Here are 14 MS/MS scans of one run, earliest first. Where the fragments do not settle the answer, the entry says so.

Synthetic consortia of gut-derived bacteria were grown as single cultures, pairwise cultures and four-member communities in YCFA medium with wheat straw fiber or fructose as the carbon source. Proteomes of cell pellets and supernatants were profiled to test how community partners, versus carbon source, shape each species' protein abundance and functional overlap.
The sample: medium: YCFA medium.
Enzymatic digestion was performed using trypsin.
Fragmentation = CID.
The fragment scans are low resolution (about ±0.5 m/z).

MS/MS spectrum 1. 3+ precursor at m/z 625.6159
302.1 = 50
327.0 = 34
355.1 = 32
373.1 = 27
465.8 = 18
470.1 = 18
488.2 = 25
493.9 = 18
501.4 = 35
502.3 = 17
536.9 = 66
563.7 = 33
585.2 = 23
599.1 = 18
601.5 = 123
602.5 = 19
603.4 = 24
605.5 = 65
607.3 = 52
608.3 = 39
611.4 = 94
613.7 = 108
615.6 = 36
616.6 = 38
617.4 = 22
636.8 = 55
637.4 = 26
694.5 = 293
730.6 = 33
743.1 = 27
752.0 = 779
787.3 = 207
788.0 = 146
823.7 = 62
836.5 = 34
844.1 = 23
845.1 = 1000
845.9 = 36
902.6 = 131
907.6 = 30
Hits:
  ADDADDAEAATEEK(carb)PKR [0.45]
  ADDADDAEAATEEKPK(carb)R [0.35]
Localization is not certain.
Fragment annotation for the leading candidate: y8(2+) at 501.4, y9(2+) at 536.9, y10(2+) at 601.5, y11(2+) at 636.8, y12(2+) at 694.5, y13(2+) at 752.0, y15(2+) at 845.1, y16(2+) at 902.6, b3 at 302.1, b4 at 373.1, b5 at 488.2, b4-H2O at 355.1, b6-H2O at 585.2

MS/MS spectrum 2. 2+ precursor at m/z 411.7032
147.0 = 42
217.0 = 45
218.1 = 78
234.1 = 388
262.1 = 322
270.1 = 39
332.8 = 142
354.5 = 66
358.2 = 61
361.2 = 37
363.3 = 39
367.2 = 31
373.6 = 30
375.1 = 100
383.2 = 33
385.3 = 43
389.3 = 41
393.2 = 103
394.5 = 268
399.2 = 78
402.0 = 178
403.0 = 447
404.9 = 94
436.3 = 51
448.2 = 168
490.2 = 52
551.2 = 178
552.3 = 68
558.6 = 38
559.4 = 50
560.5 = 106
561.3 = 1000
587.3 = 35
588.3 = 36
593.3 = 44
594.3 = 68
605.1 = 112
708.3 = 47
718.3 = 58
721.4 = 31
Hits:
  NFLDN(deam)AK [0.99]
Formula: C36H55N9O13
Calculated monoisotopic mass: 821.3919 Da
Source protein: M18 family aminopeptidase (SAMN02745229_02352, A0A1M5ZKM1)
Fragment annotation: y1 at 147.0, y2 at 218.1, y4 at 448.2, y5 at 561.3, y6 at 708.3, b2 at 262.1, b3 at 375.1, b4 at 490.2, b5 at 605.1, b3-NH3 at 358.2, b5-H2O at 587.3, b5-NH3 at 588.3, a2 at 234.1, precursor-H2O(2+) at 403.0

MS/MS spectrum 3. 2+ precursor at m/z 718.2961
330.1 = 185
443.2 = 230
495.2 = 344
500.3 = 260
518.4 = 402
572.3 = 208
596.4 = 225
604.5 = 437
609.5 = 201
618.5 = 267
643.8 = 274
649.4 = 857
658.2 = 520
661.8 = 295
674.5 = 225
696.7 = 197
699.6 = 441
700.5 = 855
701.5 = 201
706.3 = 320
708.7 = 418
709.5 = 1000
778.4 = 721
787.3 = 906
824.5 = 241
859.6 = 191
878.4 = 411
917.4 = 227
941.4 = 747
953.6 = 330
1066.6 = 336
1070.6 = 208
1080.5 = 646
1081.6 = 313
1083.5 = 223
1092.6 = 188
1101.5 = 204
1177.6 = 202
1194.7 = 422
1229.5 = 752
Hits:
  MAYEYEGGSIQGM [0.99]
Formula: C61H90N14O22S2
Calculated monoisotopic mass: 1434.5796 Da
Source protein: Uncharacterized protein (SAMN02745229_00279, A0A1M5QDV0)
Fragment annotation: y7 at 649.4, y8 at 778.4, y9 at 941.4, y10 at 1070.6, b4 at 495.2, b5 at 658.2, b6 at 787.3, b10 at 1101.5, b11 at 1229.5, b10-H2O at 1083.5, precursor-H2O(2+) at 709.5

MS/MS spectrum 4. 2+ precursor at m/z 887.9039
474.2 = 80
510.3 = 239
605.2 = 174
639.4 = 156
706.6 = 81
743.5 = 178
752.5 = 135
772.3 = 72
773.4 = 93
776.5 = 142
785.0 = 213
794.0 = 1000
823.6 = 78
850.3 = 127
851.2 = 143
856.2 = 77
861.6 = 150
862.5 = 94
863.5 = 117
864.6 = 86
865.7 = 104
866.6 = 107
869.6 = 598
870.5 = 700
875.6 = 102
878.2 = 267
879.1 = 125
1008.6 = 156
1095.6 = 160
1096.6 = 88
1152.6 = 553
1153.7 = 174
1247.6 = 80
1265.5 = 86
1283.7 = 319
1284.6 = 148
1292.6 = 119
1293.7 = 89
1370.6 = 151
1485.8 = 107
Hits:
  GMTN(deam)SMGSQQLESLYK [0.98]
Formula: C73H119N19O28S2
Calculated monoisotopic mass: 1773.7913 Da
Source protein: Trk system potassium uptake protein TrkA (SAMN02745229_03031, A0A1M6AU11)
Fragment annotation: y4 at 510.3, y5 at 639.4, y6 at 752.5, y8 at 1008.6, y9 at 1095.6, y10 at 1152.6, y11 at 1283.7, y12 at 1370.6, y13 at 1485.8, y13(2+) at 743.5, y14(2+) at 794.0, b12 at 1265.5, y7-NH3 at 863.5, y14-H2O(2+) at 785.0, b5-H2O at 474.2, b6-H2O at 605.2, b12-H2O at 1247.6, y9 M+1 at 1096.6, y10 M+1 at 1153.7, y11 M+1 at 1284.6

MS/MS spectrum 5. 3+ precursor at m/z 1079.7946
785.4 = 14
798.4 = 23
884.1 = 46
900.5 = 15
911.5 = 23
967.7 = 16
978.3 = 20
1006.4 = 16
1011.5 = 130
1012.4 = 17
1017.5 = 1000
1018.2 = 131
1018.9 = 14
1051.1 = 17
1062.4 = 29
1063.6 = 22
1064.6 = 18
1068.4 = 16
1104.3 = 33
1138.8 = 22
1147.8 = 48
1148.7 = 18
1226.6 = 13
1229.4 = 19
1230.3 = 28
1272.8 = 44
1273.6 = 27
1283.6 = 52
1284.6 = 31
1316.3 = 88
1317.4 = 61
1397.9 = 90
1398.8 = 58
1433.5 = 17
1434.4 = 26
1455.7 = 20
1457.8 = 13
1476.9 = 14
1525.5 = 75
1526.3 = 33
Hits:
  STPSAYSSYSGDTIHDIGN(deam)GYYDSYSSSVR [0.95]
Formula: C139H197N35O55
Calculated monoisotopic mass: 3236.3694 Da
Source protein: DUF4178 domain-containing protein (SAMN02745229_02413, A0A1M5ZMT1)
Fragment annotation: y11 at 1283.6, y18(2+) at 1018.2, y20(2+) at 1104.3, y21(2+) at 1147.8, y23(2+) at 1272.8, y24(2+) at 1316.3, y25(2+) at 1397.9, y28(2+) at 1525.5, y28(3+) at 1017.5, y21-H2O(2+) at 1138.8, y28-H2O(3+) or y28-NH3(3+) at 1011.5, y11 M+1 at 1284.6

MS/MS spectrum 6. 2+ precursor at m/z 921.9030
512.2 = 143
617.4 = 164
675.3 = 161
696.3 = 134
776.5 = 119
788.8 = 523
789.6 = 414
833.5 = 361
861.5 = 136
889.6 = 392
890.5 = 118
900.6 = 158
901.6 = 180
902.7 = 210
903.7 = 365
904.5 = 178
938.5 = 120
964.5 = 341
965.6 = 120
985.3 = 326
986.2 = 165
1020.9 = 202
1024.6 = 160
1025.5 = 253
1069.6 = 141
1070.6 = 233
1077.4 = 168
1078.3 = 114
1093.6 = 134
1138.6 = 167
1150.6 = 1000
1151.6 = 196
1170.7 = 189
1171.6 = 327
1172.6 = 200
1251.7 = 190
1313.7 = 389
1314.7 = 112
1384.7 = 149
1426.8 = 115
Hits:
  EGN(deam)DLYGEMSESGVINK [0.80]
Fragment annotation: y6 at 617.4, y8 at 833.5, y9 at 964.5, y10 at 1093.6, y11 at 1150.6, y12 at 1313.7, y13 at 1426.8, b5-H2O at 512.2, b6-H2O at 675.3, y9 M+1 at 965.6, y11 M+1 at 1151.6, y12 M+1 at 1314.7

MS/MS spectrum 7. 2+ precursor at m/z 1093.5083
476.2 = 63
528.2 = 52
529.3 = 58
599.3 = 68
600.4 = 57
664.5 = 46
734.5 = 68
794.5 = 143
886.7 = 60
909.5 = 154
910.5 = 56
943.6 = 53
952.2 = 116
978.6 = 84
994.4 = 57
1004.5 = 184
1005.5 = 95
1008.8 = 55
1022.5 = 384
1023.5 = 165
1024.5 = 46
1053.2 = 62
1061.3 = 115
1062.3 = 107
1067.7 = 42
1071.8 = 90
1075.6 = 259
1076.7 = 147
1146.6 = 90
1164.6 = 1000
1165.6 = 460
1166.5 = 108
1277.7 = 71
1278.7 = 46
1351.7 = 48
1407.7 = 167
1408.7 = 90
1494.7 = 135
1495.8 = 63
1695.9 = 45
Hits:
  GLIMGGYSGGEPGTN(deam)GEFSGVAK [0.90]
Formula: C94H144N24O34S
Calculated monoisotopic mass: 2184.9997 Da
Source protein: PmbA protein (SAMN02745229_01035, A0A1M5WJE8)
Fragment annotation: y8 at 794.5, y9 at 909.5, y11 at 1067.7, y12 at 1164.6, y15 at 1407.7, y16 at 1494.7, y19(2+) at 886.7, y20(2+) at 952.2, y21(2+) at 1008.8, b6 at 529.3, b11 at 1022.5, b14 at 1277.7, y12-H2O at 1146.6, b11-H2O at 1004.5, a7 at 664.5, a11 at 994.4, y9 M+1 at 910.5, b11-H2O M+1 at 1005.5, b11 M+1 at 1023.5, y12 M+1 at 1165.6, b14 M+1 at 1278.7, y15 M+1 at 1408.7, y16 M+1 at 1495.8

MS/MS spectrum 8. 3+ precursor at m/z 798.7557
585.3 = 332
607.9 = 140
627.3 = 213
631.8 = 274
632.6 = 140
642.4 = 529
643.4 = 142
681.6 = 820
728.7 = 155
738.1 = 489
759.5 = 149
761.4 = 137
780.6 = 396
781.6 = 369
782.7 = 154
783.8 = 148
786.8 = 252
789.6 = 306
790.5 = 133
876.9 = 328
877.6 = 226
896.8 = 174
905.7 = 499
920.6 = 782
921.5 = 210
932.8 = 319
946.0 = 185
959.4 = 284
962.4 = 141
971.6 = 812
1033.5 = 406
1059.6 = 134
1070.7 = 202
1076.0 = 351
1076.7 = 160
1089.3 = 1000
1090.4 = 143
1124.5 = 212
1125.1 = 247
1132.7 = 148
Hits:
  FGVNLPGHEPTIVLDYGGPNVAK [0.90]
Formula: C110H168N28O32
Calculated monoisotopic mass: 2393.2379 Da
Source protein: Arginine--tRNA ligase (argS, A0A1M5ZLJ9)
Fragment annotation: y6 at 585.3, y7 at 642.4, y9 at 920.6, y10 at 1033.5, y11 at 1132.7, y18(2+) at 932.8, b12(2+) at 631.8, b13(2+) at 681.6, b14(2+) at 738.1, b16(2+) at 876.9, b17(2+) at 905.7, b21(2+) at 1089.3, y22(2+) or b22(2+) at 1124.5, y7 M+1 at 643.4, y9 M+1 at 921.5

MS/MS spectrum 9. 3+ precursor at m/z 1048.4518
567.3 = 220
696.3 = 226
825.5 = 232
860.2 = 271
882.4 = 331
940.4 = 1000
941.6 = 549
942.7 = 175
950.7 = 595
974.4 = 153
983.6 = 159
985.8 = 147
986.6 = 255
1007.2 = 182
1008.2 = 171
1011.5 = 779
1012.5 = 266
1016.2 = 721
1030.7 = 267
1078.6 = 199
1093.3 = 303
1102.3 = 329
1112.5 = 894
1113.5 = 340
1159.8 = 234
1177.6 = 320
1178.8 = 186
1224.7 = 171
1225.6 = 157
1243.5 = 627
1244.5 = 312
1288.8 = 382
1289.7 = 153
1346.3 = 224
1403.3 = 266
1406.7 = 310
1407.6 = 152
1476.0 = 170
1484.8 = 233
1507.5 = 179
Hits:
  VDHTDAENPVVTDEITYMTADEEDNYR via the M+1 peak [0.90]
Formula: C131H196N34O54S
Calculated monoisotopic mass: 3141.3357 Da
Source protein: DNA-directed RNA polymerase subunit beta (rpoB, A0A1M5ZRY5)
Fragment annotation: y4 at 567.3, y5 at 696.3, y6 at 825.5, y7 at 940.4, y8 at 1011.5, y9 at 1112.5, y10 at 1243.5, y11 at 1406.7, y16(2+) at 983.6, b8 at 882.4, b10 at 1078.6, b11 at 1177.6, b17(2+) at 950.7, b18(2+) at 1016.2, b20(2+) at 1102.3, b21(2+) at 1159.8, b23(2+) at 1288.8, b24(2+) at 1346.3, b25(2+) at 1403.3, b26(2+) at 1484.8, y16-H2O(2+) at 974.4, b16-H2O(2+) at 860.2, y7 M+1 at 941.6, y8 M+1 at 1012.5, y9 M+1 at 1113.5, b11 M+1 at 1178.8, y10 M+1 at 1244.5, y11 M+1 at 1407.6

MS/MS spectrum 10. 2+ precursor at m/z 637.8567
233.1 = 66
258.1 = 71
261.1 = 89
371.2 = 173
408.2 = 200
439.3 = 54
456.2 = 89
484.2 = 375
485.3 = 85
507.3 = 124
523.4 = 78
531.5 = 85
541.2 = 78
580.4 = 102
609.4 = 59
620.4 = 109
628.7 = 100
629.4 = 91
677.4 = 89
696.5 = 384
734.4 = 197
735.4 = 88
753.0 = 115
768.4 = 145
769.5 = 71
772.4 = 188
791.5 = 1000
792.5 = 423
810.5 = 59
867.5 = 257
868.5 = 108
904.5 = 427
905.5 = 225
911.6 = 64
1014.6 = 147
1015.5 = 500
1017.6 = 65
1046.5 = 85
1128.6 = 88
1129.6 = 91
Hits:
  N(deam)AALLGGGLVFNK [0.98]
Formula: C58H95N15O17
Calculated monoisotopic mass: 1273.7030 Da
Source protein: M18 family aminopeptidase (SAMN02745229_02352, A0A1M5ZKM1)
Fragment annotation: y2 at 261.1, y3 at 408.2, y4 at 507.3, y5 at 620.4, y6 at 677.4, y7 at 734.4, y8 at 791.5, y9 at 904.5, y10 at 1017.6, b3 at 258.1, b4 at 371.2, b5 at 484.2, b6 at 541.2, b9 at 768.4, b10 at 867.5, b11 at 1014.6, b12 at 1128.6, b6-H2O at 523.4, a5 at 456.2, y12(2+) or b7-H2O at 580.4, precursor-H2O(2+) at 628.7, b5 M+1 at 485.3, y7 M+1 at 735.4, b9 M+1 at 769.5, y8 M+1 at 792.5, b10 M+1 at 868.5, y9 M+1 at 905.5

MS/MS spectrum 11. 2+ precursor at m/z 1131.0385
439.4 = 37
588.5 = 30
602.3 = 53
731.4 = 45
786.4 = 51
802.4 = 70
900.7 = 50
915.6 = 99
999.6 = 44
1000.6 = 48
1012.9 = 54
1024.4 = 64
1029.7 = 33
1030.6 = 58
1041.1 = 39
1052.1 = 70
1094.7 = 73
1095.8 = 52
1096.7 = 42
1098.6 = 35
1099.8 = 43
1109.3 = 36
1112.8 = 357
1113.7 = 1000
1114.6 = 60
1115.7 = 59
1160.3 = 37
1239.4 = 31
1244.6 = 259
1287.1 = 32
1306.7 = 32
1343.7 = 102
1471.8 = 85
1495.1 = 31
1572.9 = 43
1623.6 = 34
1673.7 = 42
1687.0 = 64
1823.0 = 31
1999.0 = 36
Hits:
  GTLN(deam)GMNTQVITDLAEYYEK [0.85]
Formula: C98H153N23O36S
Calculated monoisotopic mass: 2260.0569 Da
Source protein: Isopropylmalate/homocitrate/citramalate synthases (SAMN02745229_02339, A0A1M5ZJ70)
Fragment annotation: y3 at 439.4, y4 at 602.3, y5 at 731.4, y6 at 802.4, y7 at 915.6, y8 at 1030.6, y10 at 1244.6, y11 at 1343.7, y12 at 1471.8, y13 at 1572.9, y14 at 1687.0, y18(2+) at 1052.1, b17 at 1823.0, b10-H2O at 999.6, b10-NH3 at 1000.6, b11-H2O at 1112.8, b11-NH3 or y9-H2O at 1113.7

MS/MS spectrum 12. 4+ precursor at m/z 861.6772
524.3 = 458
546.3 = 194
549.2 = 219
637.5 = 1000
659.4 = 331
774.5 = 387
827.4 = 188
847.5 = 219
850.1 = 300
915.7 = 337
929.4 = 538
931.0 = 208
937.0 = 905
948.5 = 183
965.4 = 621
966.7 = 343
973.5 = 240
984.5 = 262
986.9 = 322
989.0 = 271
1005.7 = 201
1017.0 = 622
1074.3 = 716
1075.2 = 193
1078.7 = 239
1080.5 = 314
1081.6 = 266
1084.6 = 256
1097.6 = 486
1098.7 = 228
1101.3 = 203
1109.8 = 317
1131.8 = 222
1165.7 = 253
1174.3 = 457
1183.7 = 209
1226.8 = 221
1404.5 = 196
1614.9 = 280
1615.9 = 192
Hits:
  GLFLDLDPLIEADSDINMDDYLTNIIDSFR [0.90]
Formula: C153H235N35O53S
Calculated monoisotopic mass: 3442.6490 Da
Source protein: ABC-type glycerol-3-phosphate transport system, substrate-binding protein (SAMN02745229_00490, A0A1M5T5D0)
Fragment annotation: y4 at 524.3, y5 at 637.5, y8 at 965.4, y9 at 1078.7, y15(2+) at 915.7, y18(2+) at 1074.3, y19(2+) at 1109.8, y20(2+) at 1174.3, b5 at 546.3, b6 at 659.4, b7 at 774.5, b9 at 984.5, b10 at 1097.6, b11 at 1226.8, b15 at 1614.9, b18(2+) at 986.9, b21(2+) at 1183.7, b25(2+) at 1404.5, y7-NH3 at 847.5, y8-NH3 at 948.5, b10 M+1 at 1098.7, b15 M+1 at 1615.9

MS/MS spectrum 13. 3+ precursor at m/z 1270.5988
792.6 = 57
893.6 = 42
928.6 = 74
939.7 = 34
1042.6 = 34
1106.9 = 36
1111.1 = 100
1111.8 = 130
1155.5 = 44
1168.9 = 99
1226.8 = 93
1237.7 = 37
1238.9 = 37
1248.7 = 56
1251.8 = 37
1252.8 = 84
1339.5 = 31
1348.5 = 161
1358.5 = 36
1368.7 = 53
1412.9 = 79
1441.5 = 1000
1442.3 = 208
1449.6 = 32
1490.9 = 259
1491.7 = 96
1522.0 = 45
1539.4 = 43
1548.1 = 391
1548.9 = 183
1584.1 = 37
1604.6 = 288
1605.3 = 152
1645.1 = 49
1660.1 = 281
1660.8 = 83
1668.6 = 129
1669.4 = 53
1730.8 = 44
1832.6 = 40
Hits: unknown

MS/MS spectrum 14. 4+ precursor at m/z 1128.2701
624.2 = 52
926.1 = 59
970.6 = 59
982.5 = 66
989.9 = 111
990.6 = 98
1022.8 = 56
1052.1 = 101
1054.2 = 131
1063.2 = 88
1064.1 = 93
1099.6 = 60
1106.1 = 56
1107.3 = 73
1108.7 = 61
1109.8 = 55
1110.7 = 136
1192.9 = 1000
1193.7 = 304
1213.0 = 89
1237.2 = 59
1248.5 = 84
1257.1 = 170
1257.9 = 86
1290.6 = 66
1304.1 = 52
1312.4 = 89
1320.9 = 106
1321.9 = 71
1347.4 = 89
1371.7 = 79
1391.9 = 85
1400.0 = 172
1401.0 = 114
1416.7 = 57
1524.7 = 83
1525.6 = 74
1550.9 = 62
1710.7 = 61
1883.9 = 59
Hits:
  ALVHTYDGLM(ox)EYDGEGTQQPALATDYEVSDDGLTYTFHIR via the M+2 peak [0.80]
  ALVHTYDGLM(ox)EYDGEGTQQ(deam)PALATDYEVSDDGLTYTFHIR via the M+1 peak [0.05]
Deamidation and a 13C precursor both add about 1 Da.
Source protein: Oligopeptide transport system substrate-binding protein (SAMN02745229_00303, A0A1M5QH46)
Fragment annotation for the leading candidate: y18(2+) at 1052.1, y19(2+) at 1108.7, y21(2+) at 1192.9, y22(2+) at 1257.1, y23(2+) at 1320.9, y25(2+) at 1400.0, y33(3+) at 1237.2, b9 at 970.6, b13 at 1524.7, b15 at 1710.7, b19(2+) at 1063.2, b25(2+) at 1347.4, b10-H2O at 1099.6, b13 M+1 at 1525.6